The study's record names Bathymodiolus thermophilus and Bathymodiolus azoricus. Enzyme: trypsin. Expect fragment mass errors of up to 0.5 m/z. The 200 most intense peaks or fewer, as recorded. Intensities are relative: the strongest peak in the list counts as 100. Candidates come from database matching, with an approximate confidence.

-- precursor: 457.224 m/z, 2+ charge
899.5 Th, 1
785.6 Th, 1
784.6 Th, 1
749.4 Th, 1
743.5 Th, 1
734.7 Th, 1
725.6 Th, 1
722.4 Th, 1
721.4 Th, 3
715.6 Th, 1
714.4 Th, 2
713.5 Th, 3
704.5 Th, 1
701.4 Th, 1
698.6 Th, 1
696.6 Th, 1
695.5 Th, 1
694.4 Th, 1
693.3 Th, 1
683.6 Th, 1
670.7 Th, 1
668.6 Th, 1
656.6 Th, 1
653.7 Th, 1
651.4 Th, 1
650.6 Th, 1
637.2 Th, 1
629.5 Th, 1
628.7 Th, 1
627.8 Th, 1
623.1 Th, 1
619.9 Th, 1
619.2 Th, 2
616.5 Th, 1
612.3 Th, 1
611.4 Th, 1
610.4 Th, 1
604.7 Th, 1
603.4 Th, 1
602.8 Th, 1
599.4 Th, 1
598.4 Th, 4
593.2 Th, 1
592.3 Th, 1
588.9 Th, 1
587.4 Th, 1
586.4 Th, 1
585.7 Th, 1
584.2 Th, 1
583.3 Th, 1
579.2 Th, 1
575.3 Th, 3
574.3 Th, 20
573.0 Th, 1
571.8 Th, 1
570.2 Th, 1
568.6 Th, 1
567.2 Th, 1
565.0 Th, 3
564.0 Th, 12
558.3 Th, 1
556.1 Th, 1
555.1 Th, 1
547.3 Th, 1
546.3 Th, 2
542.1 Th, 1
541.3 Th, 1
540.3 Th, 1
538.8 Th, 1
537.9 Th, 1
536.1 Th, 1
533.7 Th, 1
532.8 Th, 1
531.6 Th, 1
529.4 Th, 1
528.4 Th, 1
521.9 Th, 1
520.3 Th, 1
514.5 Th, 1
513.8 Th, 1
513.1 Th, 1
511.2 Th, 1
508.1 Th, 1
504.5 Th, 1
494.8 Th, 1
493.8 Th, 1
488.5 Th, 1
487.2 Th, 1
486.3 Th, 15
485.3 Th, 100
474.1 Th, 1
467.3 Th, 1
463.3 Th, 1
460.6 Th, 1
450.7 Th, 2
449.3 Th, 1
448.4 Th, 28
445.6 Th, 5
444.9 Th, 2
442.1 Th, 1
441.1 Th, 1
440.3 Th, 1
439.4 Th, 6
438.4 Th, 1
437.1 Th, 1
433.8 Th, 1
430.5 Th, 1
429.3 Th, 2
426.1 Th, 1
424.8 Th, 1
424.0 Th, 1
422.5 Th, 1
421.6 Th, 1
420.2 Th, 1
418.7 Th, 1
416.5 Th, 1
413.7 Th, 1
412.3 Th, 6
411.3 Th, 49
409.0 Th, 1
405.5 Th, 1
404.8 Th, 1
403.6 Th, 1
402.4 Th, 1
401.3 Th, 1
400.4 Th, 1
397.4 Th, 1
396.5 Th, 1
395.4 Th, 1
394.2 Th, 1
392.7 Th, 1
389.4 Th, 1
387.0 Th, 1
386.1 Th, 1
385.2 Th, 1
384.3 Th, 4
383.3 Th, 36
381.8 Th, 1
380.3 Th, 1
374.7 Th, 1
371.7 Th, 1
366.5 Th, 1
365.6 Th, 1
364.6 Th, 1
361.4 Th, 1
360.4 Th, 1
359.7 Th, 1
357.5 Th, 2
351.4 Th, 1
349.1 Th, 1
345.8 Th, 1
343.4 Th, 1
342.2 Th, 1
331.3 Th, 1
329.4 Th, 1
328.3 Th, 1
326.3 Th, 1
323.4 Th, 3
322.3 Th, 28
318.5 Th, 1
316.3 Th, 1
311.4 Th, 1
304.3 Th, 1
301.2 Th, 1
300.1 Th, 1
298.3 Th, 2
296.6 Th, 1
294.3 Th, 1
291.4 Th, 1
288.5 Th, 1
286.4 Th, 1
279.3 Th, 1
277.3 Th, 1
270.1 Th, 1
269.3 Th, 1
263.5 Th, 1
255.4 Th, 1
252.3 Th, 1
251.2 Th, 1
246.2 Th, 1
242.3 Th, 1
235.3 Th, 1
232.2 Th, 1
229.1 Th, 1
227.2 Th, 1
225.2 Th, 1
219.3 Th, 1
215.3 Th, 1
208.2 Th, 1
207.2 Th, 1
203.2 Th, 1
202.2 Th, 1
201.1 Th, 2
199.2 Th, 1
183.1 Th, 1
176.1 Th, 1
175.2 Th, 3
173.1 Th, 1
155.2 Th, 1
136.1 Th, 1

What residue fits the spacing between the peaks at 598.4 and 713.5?
The separation is 115.1, consistent with aspartate (D) at residue mass 115.0.

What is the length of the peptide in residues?
The peptide is 7 residues long.

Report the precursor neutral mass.
912.433 Da [(m/z − 1.00728) × 2].

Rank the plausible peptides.
- EADIYFR: 0.99

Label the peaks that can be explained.
485.3: y3
411.3: b4-H2O
448.4: precursor-H2O 2+
322.3: y2
574.3: b5-H2O
486.3: y3 iso1
412.3: b4-H2O iso1
598.4: y4
713.5: y5
721.4: b6-H2O
175.2: y1
298.3: b3-H2O
429.3: b4
714.4: y5 iso1
722.4: b6-H2O iso1
599.4: y4 iso1
430.5: b4 iso1

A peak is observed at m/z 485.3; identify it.
The m/z 485.3 peak is y3, meaning the last 3 residues (YFR), charge 1+.

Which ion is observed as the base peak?
m/z 485.3, ion y3, the last 3 residues (YFR), charge 1+.